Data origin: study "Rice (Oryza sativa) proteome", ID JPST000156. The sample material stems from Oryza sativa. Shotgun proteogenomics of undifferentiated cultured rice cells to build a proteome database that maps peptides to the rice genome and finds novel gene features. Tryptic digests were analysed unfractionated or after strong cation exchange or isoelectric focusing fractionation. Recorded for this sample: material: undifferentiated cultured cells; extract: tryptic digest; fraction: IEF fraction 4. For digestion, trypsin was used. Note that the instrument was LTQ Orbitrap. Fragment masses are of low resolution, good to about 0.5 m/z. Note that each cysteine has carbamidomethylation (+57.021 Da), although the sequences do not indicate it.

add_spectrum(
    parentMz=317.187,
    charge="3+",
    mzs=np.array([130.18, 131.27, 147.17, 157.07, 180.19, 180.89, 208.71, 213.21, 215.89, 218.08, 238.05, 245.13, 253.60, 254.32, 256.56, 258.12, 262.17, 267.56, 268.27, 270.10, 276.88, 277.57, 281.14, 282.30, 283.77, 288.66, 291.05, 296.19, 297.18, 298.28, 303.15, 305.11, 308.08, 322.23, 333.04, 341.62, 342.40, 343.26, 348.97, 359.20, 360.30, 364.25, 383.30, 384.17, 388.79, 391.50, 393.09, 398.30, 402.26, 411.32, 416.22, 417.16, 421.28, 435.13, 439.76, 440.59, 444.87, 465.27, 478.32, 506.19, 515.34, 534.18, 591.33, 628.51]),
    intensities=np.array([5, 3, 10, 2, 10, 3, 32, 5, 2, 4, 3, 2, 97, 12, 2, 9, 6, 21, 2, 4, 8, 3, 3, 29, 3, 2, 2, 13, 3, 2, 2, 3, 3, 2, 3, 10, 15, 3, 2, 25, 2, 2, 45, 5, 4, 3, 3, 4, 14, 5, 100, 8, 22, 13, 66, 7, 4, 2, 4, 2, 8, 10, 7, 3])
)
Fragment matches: {"147.17": "y1", "262.17": "y2", "359.20": "y3", "180.19": "y3++", "416.22": "y4", "208.71": "y4++", "515.34": "y5", "258.12": "y5++", "383.30": "y7++", "439.76": "y8++", "322.23": "b3", "435.13": "b4", "267.56": "b5++", "591.33": "b6", "296.19": "b6++", "402.26": "b8++", "360.30": "y3 isotope", "417.16": "y4 isotope"}
Leading candidate: ALHIVGPDK (almost certain)
Mods: none; Theoretical neutral mass: 948.5393 Da; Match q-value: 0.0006; Measured neutral mass: 948.539 Da; Stretches of unproven order: none